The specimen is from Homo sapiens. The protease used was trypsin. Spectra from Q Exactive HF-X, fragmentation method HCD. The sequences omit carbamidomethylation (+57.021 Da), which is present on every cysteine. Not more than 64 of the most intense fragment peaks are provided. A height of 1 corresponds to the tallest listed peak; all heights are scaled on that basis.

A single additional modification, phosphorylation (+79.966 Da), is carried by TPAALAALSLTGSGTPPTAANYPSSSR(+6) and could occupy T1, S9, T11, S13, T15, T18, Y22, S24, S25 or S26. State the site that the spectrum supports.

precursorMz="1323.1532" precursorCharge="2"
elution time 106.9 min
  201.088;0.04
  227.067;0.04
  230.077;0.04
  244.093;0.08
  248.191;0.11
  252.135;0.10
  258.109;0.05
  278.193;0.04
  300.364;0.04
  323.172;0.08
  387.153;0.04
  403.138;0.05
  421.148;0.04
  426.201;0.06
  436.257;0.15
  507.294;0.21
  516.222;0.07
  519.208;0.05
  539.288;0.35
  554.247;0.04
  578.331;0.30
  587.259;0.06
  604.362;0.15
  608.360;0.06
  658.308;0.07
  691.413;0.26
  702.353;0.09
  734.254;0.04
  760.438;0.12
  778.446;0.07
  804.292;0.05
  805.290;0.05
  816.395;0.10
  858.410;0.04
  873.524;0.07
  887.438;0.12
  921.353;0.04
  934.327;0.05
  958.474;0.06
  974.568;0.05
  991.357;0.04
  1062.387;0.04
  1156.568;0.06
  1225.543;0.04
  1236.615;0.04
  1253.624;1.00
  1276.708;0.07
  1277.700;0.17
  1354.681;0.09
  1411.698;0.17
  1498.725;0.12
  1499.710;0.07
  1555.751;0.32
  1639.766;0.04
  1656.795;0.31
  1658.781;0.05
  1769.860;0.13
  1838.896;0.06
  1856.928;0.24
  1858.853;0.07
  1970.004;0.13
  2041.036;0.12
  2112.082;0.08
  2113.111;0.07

With the modification on T1 there is a fit to y19 at 1856.928, y20 at 1970.004 and y21 at 2041.036; with it on S9 there is not. What is seen for y17 at 1656.795, y18 at 1769.860 and y19 at 1856.928 fits T1 and does not fit T11. The fragment evidence, y16 at 1555.751, y17 at 1656.795 and y19 at 1856.928, agrees with T1 but not with S13. The peptide is T(ph)PAALAALSLTGSGTPPTAANYPSSSR(+6); the site is T1.

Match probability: 99%
What each peak is: 539.288 y5 | 702.353 y6 | 816.395 y7 | 887.438 y8 | 958.474 y9 | 1156.568 y11 | 1253.624 y12 | 1354.681 y13 | 1411.698 y14 | 1498.725 y15 | 1555.751 y16 | 1656.795 y17 | 1769.860 y18 | 1856.928 y19 | 1970.004 y20 | 2041.036 y21 | 2112.082 y22 | 421.148 b4 | 1236.615 y12-NH3 | 1639.766 y17-NH3 | 1838.896 y19-H2O | 252.135 b3-H3PO4 | 323.172 b4-H3PO4 | 403.138 b4-H2O | 436.257 b5-H3PO4 | 516.222 b5-H2O | 507.294 b6-H3PO4 | 587.259 b6-H2O | 578.331 b7-H3PO4 | 658.308 b7-H2O | 691.413 b8-H3PO4 | 778.446 b9-H3PO4 | 858.410 b9-H2O